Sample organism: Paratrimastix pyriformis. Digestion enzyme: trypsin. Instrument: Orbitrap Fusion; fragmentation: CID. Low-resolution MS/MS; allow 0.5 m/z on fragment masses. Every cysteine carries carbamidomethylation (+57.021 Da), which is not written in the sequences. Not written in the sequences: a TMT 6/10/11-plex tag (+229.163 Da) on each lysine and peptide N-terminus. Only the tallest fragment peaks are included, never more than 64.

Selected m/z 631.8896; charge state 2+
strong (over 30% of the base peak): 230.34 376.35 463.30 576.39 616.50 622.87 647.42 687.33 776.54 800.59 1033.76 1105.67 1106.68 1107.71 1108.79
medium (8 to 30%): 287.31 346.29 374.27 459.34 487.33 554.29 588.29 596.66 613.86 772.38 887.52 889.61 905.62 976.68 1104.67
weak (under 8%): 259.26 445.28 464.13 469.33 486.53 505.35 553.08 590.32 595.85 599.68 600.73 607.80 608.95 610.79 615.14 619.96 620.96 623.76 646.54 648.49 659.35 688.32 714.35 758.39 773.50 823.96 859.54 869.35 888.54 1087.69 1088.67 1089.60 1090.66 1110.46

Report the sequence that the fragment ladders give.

In neutral form, the 2+ precursor at m/z 631.8896 has a mass of 1261.765 Da.

y series from the C-terminal end, starting value H2O + H+ (19.018):
y1 376.35: +357.33 = K(+229.16)
y2 463.30: +86.95 = S
y3 576.39: +113.09 = L/I
y4 647.42: +71.03 = A
y5 776.54: +129.12 = E
y6 889.61: +113.07 = L/I
y7 976.68: +87.07 = S
Taking the last y ion from MH+ leaves 286.09 = G with the terminal +229.16

In the b series, reading runs from the N-terminus and begins at a proton (1.007):
b1 287.31: +286.30 = G with the terminal +229.16
b2 374.27: +86.96 = S
b3 487.33: +113.06 = L/I
b4 616.50: +129.17 = E
b5 687.33: +70.83 = A
b6 800.59: +113.26 = L/I
b7 887.52: +86.93 = S
From the last b ion to the whole peptide (MH+, less water): 357.24 = K(+229.16)

The peptide assignment is GSLEALSK, for which the calculated mass is 1261.765 Da. The mass differences alone cannot distinguish L from I.

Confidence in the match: very high
Matched peaks: [(616.50, "b4"), (647.42, "y4"), (463.30, "y2"), (622.87, "prec-H2O^2"), (800.59, "b6"), (687.33, "b5"), (776.54, "y5"), (576.39, "y3"), (376.35, "y1"), (887.52, "b7"), (889.61, "y6"), (374.27, "b2"), (487.33, "b3"), (459.34, "a3"), (976.68, "y7"), (346.29, "a2"), (287.31, "b1"), (648.49, "y4 isotope"), (688.32, "b5 isotope"), (464.13, "y2 isotope"), (259.26, "a1"), (469.33, "b3-H2O"), (859.54, "a7"), (888.54, "b7 isotope")]